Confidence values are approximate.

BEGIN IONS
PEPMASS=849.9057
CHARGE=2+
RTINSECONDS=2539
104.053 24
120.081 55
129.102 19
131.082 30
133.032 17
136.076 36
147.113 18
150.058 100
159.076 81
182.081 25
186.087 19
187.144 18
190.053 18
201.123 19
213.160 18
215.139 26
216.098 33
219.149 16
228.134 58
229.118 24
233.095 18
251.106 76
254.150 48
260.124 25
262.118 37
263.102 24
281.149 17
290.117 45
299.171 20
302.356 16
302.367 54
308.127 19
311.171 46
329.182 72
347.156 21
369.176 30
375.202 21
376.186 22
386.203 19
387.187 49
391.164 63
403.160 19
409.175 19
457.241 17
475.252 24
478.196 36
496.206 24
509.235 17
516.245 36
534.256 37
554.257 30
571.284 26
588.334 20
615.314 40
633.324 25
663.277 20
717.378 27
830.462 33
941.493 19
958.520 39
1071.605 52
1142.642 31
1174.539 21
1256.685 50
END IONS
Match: GTLDFVNTGLNASTGTM
Conf.: almost certain
Chemical formula: C71H115N19O27S
Theoretical neutral mass: 1697.7931 Da
Precursor error: +2.2 ppm
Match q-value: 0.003
Measured neutral mass: 1697.797 Da
Order not shown by the fragments: G1-T2, L3-D4, N7-A12
Assigned peaks: 150.058 (y1), 159.076 (b2), 251.106 (y2), 391.164 (y4-H2O), 228.134 (internal LN), 120.081 (F immonium), 387.187 (b4), 254.150 (b3-H2O), 290.117 (y3-H2O), 615.314 (b6-H2O), 534.256 (b5), 478.196 (y5-H2O), 516.245 (b5-H2O), 216.098 (internal NT), 131.082 (a2), 369.176 (b4-H2O), 215.139 (internal TL), 633.324 (b6), 260.124 (internal AST), 104.053 (M immonium), 475.252 (internal LDFV), 496.206 (y5), 263.102 (internal DF), 229.118 (internal LD), 376.186 (internal LDF), 347.156 (internal STGT), 299.171 (internal LNA), 663.277 (y7-H2O), 409.175 (y4), 386.203 (internal NTGL), 186.087 (internal NA), 308.127 (y3), 201.123 (internal LD-CO), 233.095 (y2-H2O), 187.144 (internal TL-CO)

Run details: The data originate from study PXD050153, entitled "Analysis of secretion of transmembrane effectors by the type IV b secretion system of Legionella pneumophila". Organism of origin: Legionella pneumophila. The study asks how transmembrane-domain effectors of Legionella pneumophila are secreted by the type IVb (Dot/Icm) secretion system. Bacterial crude membranes were separated on a sucrose density gradient into 12 fractions, and fractions were analysed by in-gel digestion and LC-MS/MS to profile effector localisation. Some inner membrane samples were urea-extracted before analysis. The proteins had been digested by trypsin. The measurements used Q Exactive as the mass spectrometer and HCD for fragmentation.